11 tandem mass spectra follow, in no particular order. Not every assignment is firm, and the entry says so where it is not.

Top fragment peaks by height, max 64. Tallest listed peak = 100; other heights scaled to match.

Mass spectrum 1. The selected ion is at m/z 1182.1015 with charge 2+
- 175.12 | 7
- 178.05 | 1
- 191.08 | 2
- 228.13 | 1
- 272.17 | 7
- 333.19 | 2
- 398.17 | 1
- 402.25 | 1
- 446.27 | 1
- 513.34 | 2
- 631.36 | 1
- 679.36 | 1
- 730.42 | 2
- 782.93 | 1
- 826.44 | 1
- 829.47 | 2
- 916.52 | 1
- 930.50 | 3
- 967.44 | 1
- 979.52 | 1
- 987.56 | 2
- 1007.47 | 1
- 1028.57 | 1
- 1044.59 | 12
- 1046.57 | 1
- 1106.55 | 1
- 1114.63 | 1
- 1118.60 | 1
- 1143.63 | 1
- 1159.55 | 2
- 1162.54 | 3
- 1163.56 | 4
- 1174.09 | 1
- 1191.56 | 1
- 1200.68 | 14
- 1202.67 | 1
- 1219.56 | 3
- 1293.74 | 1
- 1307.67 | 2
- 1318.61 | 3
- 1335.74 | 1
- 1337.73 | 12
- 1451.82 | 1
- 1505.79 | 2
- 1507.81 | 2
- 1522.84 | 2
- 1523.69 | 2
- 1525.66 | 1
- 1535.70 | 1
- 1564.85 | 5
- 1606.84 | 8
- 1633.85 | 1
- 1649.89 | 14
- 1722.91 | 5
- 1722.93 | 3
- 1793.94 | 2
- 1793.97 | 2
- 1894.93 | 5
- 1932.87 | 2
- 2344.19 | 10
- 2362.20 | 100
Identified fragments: [(175.12, "y1"), (333.19, "y3"), (446.27, "y4"), (631.36, "y6"), (730.42, "y7"), (916.52, "y9"), (987.56, "y10"), (1044.59, "y11"), (1143.63, "y12"), (1200.68, "y13"), (1337.73, "y14"), (1507.81, "y16"), (1564.85, "y17"), (782.93, "y17^2"), (826.44, "y18^2"), (1722.93, "y19"), (1793.97, "y20"), (1162.54, "b13"), (1219.56, "b14"), (1318.61, "b15"), (1633.85, "y18-18"), (1007.47, "b12-18"), (1191.56, "a14"), (2362.20, "parent"), (228.13, "internal-GGL")]
Best hit: FGGGSYAASGGLHGVGASVVNALSAR as its M+1 isotope
Probability: 0.99

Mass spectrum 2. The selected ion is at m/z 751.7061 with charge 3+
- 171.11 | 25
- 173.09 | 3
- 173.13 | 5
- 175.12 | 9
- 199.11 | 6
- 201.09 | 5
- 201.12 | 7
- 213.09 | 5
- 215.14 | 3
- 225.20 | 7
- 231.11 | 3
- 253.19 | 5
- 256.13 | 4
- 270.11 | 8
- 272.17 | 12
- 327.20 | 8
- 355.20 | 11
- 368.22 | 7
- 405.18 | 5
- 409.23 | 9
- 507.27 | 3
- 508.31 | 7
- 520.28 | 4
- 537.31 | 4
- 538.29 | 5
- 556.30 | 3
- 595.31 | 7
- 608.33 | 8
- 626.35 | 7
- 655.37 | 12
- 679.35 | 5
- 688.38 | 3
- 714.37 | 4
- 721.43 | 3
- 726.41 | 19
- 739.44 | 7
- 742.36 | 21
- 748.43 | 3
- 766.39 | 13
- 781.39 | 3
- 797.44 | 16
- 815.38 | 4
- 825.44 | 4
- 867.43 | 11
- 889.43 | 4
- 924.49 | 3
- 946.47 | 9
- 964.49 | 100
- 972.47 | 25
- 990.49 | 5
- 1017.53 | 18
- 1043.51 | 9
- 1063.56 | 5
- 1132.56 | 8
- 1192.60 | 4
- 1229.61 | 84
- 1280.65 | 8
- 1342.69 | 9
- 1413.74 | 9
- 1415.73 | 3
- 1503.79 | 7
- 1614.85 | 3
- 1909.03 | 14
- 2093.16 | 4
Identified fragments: [(175.12, "y1"), (507.27, "y4"), (679.35, "y6"), (766.39, "y7"), (867.43, "y8"), (964.49, "y9"), (1063.56, "y10"), (1192.60, "y11"), (253.19, "b2"), (368.22, "b3"), (556.30, "b5"), (742.36, "b7"), (889.43, "b8"), (990.49, "b9"), (946.47, "y9-18"), (538.29, "b5-18"), (595.31, "b6-18"), (972.47, "b9-18"), (1043.51, "b10-18"), (225.20, "a2"), (714.37, "a7")]
Best hit: [Delta:H(2)C(2)]-LLDSTGEFTAEVPTSATGQFR
Probability: 0.85

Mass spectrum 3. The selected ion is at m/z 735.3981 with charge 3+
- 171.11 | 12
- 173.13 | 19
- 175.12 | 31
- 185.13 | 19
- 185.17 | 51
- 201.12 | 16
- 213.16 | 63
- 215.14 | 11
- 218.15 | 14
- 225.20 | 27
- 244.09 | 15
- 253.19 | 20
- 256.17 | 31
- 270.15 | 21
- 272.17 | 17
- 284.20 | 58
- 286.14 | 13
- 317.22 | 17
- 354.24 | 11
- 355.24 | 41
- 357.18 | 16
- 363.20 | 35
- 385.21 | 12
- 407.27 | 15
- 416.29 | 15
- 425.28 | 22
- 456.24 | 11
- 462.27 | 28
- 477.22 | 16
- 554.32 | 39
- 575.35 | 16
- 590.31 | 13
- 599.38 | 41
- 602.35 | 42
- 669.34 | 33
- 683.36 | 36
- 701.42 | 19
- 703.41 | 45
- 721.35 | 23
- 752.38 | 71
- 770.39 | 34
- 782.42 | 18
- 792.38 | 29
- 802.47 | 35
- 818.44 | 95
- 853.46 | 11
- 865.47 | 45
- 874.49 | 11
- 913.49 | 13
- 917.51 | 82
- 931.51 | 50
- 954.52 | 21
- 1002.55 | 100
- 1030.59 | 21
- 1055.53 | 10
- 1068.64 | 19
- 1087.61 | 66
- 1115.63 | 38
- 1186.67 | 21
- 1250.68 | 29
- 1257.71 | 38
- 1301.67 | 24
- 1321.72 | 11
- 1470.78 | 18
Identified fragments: [(175.12, "y1"), (363.20, "y3"), (462.27, "y4"), (575.35, "y5"), (703.41, "y6"), (818.44, "y7"), (917.51, "y8"), (1030.59, "y9"), (1087.61, "y10"), (1250.68, "y11"), (1321.72, "y12"), (253.19, "b2"), (354.24, "b3"), (425.28, "b4"), (554.32, "b5"), (683.36, "b6"), (770.39, "b7"), (954.52, "b9"), (407.27, "b4-18"), (752.38, "b7-18"), (865.47, "b8-18"), (225.20, "a2"), (171.11, "internal-GL"), (173.13, "internal-SL-28"), (185.13, "internal-LA"), (185.17, "internal-LV-28"), (201.12, "internal-SL"), (213.16, "internal-LV"), (215.14, "internal-LT"), (244.09, "internal-DQ"), (357.18, "internal-DQI"), (385.21, "internal-GLVD"), (456.24, "internal-LVDQ")]
Best hit: [Delta:H(2)C(2)]-ILTAEESLAYGLVDQIVSTR
Probability: 0.85

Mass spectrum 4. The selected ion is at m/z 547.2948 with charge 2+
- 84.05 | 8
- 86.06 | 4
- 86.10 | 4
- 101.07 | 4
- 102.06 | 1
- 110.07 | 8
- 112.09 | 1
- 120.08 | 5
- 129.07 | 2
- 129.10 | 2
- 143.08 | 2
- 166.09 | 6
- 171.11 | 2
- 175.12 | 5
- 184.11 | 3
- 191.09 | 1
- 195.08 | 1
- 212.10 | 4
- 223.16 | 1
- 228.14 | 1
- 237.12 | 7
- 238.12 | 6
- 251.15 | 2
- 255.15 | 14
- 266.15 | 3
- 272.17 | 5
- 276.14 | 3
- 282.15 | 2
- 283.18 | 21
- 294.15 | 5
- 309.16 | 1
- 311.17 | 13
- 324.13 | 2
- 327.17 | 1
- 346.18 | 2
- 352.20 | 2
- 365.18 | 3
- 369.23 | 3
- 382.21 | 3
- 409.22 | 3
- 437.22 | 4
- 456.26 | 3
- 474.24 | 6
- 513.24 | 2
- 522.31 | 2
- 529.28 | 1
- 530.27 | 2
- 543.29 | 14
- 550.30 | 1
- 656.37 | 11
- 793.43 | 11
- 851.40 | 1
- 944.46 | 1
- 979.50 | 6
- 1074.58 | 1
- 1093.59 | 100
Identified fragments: [(175.12, "y1"), (272.17, "y2"), (369.23, "y3"), (456.26, "y4"), (543.29, "y5"), (656.37, "y6"), (793.43, "y7"), (979.50, "y9"), (171.11, "b2"), (437.22, "b4"), (550.30, "b5"), (255.15, "y2-17"), (352.20, "y3-17"), (282.15, "b3-18"), (409.22, "a4"), (522.31, "a5"), (324.13, "internal-GEH"), (84.05, "immonium E-18"), (86.10, "immonium L/I"), (102.06, "immonium E"), (110.07, "immonium H"), (112.09, "immonium R-17")]
Best hit: IGEHLSSPPR as its M+1 isotope
Probability: 0.99

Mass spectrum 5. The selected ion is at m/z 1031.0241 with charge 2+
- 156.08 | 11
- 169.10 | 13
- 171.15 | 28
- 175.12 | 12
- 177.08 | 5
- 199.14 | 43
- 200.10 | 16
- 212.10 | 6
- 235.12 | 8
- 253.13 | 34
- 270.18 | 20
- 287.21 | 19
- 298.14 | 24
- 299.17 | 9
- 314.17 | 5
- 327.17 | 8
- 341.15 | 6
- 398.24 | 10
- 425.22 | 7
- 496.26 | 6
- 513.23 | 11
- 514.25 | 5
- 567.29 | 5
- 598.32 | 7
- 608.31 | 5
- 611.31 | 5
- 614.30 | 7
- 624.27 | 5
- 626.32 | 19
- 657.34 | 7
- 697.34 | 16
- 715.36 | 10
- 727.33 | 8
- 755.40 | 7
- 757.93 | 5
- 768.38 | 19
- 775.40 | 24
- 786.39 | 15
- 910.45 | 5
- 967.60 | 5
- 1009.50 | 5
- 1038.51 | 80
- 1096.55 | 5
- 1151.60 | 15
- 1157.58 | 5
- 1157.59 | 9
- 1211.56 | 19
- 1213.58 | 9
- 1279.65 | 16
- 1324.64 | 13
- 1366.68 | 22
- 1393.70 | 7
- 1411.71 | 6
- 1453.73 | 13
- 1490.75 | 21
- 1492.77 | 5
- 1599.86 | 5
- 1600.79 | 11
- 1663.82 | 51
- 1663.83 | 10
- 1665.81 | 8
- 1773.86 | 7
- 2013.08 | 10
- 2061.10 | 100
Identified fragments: [(156.08, "y1"), (253.13, "y2"), (425.22, "y4"), (567.29, "y6"), (1038.51, "y10"), (1151.60, "y11"), (1279.65, "y13"), (1366.68, "y14"), (1663.82, "y17"), (199.14, "b2"), (270.18, "b3"), (398.24, "b4"), (235.12, "y2-18"), (1773.86, "y18-18"), (171.15, "a2"), (298.14, "internal-PAE"), (299.17, "internal-VAQ"), (513.23, "internal-PAESGA"), (614.30, "internal-PTLC[Carbamidomethyl]AA")]
Best hit: VVAQPAESGALPTLC[Carbamidomethyl]AATAPH
Probability: 0.99

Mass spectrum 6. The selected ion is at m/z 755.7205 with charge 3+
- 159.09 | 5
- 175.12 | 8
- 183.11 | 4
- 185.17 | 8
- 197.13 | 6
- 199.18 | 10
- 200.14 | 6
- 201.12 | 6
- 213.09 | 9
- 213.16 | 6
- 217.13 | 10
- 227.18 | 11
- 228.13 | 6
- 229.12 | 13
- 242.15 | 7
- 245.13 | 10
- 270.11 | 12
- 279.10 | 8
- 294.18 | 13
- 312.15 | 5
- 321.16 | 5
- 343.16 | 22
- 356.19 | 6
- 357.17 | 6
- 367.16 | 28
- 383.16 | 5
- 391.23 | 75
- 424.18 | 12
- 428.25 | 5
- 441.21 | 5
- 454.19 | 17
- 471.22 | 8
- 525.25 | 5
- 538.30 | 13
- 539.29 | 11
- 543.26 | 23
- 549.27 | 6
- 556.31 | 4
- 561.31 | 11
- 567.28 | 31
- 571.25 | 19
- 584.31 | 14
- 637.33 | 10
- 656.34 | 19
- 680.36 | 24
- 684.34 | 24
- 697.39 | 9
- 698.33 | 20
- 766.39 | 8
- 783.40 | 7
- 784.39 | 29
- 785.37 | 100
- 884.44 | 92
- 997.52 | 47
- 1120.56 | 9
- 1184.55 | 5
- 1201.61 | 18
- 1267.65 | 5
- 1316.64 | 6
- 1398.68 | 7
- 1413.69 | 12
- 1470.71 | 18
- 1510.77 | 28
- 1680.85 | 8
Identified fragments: [(294.18, "y2"), (391.23, "y3"), (538.30, "y4"), (698.33, "y5"), (785.37, "y6"), (884.44, "y7"), (997.52, "y8"), (1201.61, "y10"), (1316.64, "y11"), (1413.69, "y12"), (1470.71, "y13"), (784.39, "y14^2"), (1680.85, "y15"), (229.12, "b2"), (343.16, "b3"), (584.31, "b6"), (697.39, "b7"), (1120.56, "b12"), (1267.65, "b13"), (567.28, "b6-17"), (680.36, "b7-17"), (201.12, "a2"), (556.31, "a6"), (185.17, "internal-LV-28"), (200.14, "internal-NL-28"), (213.09, "internal-PD"), (213.16, "internal-LV"), (217.13, "internal-FP-28"), (228.13, "internal-NL"), (242.15, "internal-LGA"), (245.13, "internal-FP"), (270.11, "internal-GPD"), (356.19, "internal-NLGA"), (367.16, "internal-PGPD"), (424.18, "internal-PGPDG"), (571.25, "internal-PGPDGF")]
Best hit: LDNLGALPGPDGFLVSC[Carbamidomethyl]FPFK as its M+1 isotope
Probability: 0.99

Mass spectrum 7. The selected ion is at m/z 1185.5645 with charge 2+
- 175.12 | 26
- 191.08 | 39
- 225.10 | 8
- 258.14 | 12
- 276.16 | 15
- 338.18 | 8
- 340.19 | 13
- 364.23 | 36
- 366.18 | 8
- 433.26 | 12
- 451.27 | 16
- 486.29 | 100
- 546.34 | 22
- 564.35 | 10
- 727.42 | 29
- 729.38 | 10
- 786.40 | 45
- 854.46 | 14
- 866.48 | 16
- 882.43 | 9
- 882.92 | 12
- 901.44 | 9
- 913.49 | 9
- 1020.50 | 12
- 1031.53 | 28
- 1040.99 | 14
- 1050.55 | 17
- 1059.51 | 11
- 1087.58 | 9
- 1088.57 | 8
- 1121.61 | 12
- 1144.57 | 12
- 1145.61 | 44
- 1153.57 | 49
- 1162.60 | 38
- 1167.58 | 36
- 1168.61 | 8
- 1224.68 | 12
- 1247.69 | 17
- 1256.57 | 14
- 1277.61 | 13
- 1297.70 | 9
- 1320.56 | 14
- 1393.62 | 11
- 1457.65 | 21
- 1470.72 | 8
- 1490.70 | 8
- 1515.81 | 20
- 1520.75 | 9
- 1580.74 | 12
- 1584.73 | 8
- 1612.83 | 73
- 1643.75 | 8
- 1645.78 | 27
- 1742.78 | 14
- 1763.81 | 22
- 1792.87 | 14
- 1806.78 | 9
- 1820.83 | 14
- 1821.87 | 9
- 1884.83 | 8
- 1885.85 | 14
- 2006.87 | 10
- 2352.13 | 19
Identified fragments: [(276.16, "y2"), (486.29, "y4"), (729.38, "y7"), (786.40, "y8"), (901.44, "y9"), (1059.51, "y11"), (1320.56, "y13"), (1457.65, "y14"), (1806.78, "y16"), (2006.87, "y18"), (364.23, "b3"), (451.27, "b4"), (564.35, "b5"), (727.42, "b6"), (913.49, "b7"), (1050.55, "b8"), (1584.73, "b13"), (1884.83, "b17"), (258.14, "y2-18"), (1742.78, "y16-64"), (433.26, "b4-18"), (546.34, "b5-18"), (1153.57, "parent-64^2"), (338.18, "internal-LHS"), (340.19, "internal-EPL"), (1885.85, "b17 M+1")]
Best hit: ILHSIYWHNM[Oxidation]TGDGGGEPLEK
Probability: 0.99

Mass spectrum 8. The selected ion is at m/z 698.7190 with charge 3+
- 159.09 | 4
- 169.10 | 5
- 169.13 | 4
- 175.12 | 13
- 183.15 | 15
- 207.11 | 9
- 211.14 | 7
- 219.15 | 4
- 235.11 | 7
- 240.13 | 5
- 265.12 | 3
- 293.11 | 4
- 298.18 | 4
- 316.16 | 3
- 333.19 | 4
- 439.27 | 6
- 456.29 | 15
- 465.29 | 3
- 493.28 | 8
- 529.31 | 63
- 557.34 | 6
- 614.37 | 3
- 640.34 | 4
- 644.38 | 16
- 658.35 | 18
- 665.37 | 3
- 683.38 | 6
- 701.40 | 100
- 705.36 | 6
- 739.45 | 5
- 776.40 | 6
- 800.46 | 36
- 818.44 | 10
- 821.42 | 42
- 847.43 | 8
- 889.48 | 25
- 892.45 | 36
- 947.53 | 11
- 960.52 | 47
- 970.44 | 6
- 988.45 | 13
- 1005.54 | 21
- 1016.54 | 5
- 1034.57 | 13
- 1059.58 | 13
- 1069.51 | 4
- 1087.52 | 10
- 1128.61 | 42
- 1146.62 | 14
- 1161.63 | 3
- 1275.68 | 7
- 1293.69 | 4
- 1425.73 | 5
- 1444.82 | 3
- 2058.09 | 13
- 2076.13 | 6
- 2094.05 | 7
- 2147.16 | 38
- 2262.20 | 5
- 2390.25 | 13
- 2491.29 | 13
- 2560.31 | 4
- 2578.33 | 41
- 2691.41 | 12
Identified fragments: [(175.12, "y1"), (456.29, "y4"), (557.34, "y5"), (644.38, "y6"), (701.40, "y7"), (800.46, "y8"), (947.53, "y9"), (1034.57, "y10"), (493.28, "b4"), (705.36, "b6"), (818.44, "b7"), (889.48, "b8"), (960.52, "b9"), (1059.58, "b10"), (1146.62, "b11"), (1293.69, "b12"), (439.27, "y4-17"), (683.38, "y7-18"), (1128.61, "b11-18"), (1275.68, "b12-18"), (465.29, "a4"), (183.15, "internal-PI-28"), (207.11, "internal-SF-28"), (211.14, "internal-PI"), (235.11, "internal-SF")]
Best hit: ILEHPDIAAVSFVGSTPIAR as its M+1 isotope
Probability: 0.99

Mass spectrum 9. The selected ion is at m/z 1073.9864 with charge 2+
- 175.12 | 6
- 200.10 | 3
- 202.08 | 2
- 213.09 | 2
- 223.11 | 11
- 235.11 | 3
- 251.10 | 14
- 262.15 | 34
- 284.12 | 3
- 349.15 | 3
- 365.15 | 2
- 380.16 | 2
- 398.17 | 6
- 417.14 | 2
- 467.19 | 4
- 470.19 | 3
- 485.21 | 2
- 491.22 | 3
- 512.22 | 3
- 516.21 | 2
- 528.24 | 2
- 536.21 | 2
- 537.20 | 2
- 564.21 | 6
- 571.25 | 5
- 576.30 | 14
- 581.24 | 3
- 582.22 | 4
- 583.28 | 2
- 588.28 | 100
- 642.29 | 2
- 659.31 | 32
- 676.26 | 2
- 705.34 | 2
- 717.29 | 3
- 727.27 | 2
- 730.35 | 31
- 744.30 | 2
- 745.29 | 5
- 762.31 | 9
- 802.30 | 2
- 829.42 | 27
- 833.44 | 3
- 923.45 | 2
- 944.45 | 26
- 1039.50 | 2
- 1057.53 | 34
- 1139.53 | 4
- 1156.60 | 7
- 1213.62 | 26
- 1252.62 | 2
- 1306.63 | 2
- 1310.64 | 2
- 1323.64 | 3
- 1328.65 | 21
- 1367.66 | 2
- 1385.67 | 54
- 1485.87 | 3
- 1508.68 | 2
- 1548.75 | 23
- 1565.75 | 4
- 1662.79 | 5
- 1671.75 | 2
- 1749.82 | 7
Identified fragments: [(175.12, "y1"), (262.15, "y2"), (491.22, "y5"), (588.28, "y6"), (659.31, "y7"), (730.35, "y8"), (829.42, "y9"), (944.45, "y10"), (1057.53, "y11"), (1156.60, "y12"), (1213.62, "y13"), (1328.65, "y14"), (1385.67, "y15"), (1662.79, "y17"), (1749.82, "y18"), (251.10, "b2"), (398.17, "b3"), (485.21, "b4"), (762.31, "b6"), (571.25, "y6-17"), (642.29, "y7-17"), (1310.64, "y14-18"), (1367.66, "y15-18"), (380.16, "b3-18"), (467.19, "b4-18"), (581.24, "b5-18"), (582.22, "b5-17"), (744.30, "b6-18"), (745.29, "b6-17"), (802.30, "b7-17"), (223.11, "a2"), (202.08, "internal-SN"), (235.11, "internal-FS"), (349.15, "internal-FSN"), (365.15, "internal-SNY"), (512.22, "internal-YFSN")]
Best hit: SYFSNYGN[Deamidated]GVIDVAAPGGDSR
Probability: 0.99

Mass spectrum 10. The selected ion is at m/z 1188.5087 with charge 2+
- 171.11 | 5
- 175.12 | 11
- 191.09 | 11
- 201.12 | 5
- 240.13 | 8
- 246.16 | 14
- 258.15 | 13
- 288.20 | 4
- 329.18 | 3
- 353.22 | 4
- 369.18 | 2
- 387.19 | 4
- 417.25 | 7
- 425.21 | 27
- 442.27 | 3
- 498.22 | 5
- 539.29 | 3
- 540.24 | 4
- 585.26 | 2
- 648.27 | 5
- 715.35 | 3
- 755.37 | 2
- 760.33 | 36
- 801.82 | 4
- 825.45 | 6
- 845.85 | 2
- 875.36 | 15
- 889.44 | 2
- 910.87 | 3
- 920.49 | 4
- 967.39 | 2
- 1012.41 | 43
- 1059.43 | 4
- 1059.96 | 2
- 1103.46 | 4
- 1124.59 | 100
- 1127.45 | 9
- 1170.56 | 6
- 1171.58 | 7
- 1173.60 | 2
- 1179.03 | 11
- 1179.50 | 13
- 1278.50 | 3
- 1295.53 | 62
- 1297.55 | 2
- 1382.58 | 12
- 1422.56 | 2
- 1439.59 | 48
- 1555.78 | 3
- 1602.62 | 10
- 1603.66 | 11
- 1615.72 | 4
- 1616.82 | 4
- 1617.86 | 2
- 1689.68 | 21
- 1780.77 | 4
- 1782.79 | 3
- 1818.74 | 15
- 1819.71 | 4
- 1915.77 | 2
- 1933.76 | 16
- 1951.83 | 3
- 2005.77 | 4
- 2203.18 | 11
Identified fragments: [(175.12, "y1"), (425.21, "y3"), (540.24, "y4"), (760.33, "y6"), (875.36, "y7"), (1012.41, "y8"), (1127.45, "y9"), (1295.53, "y11"), (648.27, "y11^2"), (1382.58, "y12"), (1439.59, "y13"), (1602.62, "y14"), (801.82, "y14^2"), (1689.68, "y15"), (1818.74, "y16"), (1933.76, "y17"), (967.39, "y17^2"), (1059.43, "y19^2"), (171.11, "b2"), (258.15, "b3"), (442.27, "b5"), (1615.72, "b16"), (1278.50, "y11-17"), (1422.56, "y13-17"), (1915.77, "y17-18"), (240.13, "b3-18"), (353.22, "b4-18"), (539.29, "b6-18"), (755.37, "b8-18"), (1179.50, "parent-17^2"), (201.12, "internal-IS"), (387.19, "internal-SLAD")]
Best hit: GISLADESYGSPADHDGYDSYR as its M+1 isotope
Probability: 0.99

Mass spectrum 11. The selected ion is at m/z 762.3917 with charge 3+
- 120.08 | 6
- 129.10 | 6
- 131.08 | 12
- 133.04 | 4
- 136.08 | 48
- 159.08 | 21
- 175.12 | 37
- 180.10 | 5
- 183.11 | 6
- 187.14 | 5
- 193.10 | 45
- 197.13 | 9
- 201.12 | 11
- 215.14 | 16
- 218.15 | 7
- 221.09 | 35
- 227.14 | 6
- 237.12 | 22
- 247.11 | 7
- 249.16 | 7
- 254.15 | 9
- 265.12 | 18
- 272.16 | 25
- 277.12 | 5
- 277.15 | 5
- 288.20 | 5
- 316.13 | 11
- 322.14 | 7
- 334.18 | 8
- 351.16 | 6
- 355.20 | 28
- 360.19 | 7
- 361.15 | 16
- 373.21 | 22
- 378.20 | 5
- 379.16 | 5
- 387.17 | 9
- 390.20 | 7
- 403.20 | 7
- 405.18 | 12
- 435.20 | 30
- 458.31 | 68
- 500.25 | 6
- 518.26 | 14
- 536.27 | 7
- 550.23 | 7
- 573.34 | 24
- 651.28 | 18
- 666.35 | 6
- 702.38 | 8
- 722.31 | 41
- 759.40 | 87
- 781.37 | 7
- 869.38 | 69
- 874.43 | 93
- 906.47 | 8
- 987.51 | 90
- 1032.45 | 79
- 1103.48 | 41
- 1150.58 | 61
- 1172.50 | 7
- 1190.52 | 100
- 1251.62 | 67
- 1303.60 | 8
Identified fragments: -
Best hit: no peptide assigned

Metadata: The sample was sourced from Streptomyces rimosus subsp. rimosus. Digestion of the proteins employed trypsin. Spectra were acquired on Q Exactive HF. These are deconvoluted peaks, so an ion of higher charge, the precursor included, can appear at its 1+ m/z.